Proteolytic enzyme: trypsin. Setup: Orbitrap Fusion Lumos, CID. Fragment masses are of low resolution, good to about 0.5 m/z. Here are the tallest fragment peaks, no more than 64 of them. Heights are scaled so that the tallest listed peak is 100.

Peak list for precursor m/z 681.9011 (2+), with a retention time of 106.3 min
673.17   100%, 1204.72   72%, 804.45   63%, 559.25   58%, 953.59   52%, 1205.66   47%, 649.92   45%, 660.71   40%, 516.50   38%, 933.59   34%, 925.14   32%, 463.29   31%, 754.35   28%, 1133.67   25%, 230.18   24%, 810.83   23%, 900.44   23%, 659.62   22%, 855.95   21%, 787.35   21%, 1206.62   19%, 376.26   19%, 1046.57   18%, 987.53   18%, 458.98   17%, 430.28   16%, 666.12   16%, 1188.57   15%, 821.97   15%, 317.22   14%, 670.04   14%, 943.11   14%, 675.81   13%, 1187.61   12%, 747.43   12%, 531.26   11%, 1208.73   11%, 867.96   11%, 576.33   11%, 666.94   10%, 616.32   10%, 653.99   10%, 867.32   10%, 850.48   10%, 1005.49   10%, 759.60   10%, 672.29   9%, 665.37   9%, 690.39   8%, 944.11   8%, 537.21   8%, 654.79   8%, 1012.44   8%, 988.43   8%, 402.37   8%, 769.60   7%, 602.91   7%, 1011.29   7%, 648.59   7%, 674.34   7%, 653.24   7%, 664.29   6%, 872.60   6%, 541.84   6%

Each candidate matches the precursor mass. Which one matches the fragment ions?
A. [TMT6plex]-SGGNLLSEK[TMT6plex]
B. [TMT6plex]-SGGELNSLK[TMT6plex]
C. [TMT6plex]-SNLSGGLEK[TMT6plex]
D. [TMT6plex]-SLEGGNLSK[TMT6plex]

The answer is [TMT6plex]-SLEGGNLSK[TMT6plex], option D.

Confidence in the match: very high
Fragment annotation: y1 +K[TMT6plex] (376.26), y2 +S (463.29), y3 +L (576.33), y4 +N (690.39), y5 +G (747.43), y6 +G (804.45), y7 +E (933.59), y8 +L (1046.57), b1 +[TMT6plex]-S (317.22), b2 +L (430.28), b3 +E (559.25), b4 +G (616.32), b6 +GN (787.35), b7 +L (900.44), b8 +S (987.53), a2 (402.37), a3 (531.26), a7 (872.60), precursor-H2O²⁺ (673.17), b8+i (988.43)